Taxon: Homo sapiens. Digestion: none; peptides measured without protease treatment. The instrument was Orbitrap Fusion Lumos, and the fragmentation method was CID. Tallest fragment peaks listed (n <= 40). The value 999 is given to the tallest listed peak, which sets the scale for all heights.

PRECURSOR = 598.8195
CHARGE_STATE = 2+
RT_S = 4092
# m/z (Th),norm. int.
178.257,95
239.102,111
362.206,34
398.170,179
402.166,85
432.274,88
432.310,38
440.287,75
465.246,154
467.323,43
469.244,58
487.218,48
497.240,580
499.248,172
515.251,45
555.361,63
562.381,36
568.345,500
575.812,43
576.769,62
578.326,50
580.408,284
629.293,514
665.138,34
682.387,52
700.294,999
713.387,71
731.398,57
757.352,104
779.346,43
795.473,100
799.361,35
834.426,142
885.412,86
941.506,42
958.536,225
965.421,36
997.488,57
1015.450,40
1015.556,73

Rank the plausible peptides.
  VVLQGANLYGY (prob. 0.99)

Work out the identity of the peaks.
| m/z | ion |
|---|---|
| 497.24 | y4-H2O |
| 629.29 | y5 |
| 568.35 | b6 |
| 958.54 | b9 |
| 239.10 | y2 |
| 757.35 | y7 |
| 795.47 | b8 |
| 885.41 | y8 |
| 402.17 | y3 |
| 440.29 | b4 |
| 1015.56 | b10 |
| 682.39 | b7 |
| 515.25 | y4 |
| 941.51 | b9-NH3 |